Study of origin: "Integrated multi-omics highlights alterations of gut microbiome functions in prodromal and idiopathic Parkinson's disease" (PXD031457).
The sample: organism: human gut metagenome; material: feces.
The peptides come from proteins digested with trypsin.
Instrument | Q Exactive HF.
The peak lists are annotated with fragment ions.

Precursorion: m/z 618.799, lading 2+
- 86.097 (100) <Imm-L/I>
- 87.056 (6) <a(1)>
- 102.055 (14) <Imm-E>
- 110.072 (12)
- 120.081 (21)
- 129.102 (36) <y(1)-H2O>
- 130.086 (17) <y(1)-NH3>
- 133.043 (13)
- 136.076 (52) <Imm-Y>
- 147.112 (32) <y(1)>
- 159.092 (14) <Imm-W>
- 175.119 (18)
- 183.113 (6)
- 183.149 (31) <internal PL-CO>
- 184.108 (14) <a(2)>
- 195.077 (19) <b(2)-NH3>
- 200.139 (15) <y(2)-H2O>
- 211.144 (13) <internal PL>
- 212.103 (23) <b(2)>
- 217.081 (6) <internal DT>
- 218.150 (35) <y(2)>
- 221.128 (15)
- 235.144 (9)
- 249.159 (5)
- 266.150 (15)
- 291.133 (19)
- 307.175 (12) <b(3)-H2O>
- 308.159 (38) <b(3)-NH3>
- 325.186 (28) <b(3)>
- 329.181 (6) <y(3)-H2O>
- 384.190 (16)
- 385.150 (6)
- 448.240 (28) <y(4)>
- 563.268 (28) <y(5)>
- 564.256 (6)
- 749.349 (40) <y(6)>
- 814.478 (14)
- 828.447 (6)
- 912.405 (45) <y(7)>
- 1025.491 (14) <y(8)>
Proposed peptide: NPLYWDTEAK
Conf.: 99%
Close rivals: n/a
Modifications: none; Calculated mass: 1235.5823 Da; Intensity explained: 79%; Bonds covered: 7 of 9; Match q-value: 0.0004; Neutral mass: 1235.583 Da; Order not shown by the fragments: N1-P2, T7-E8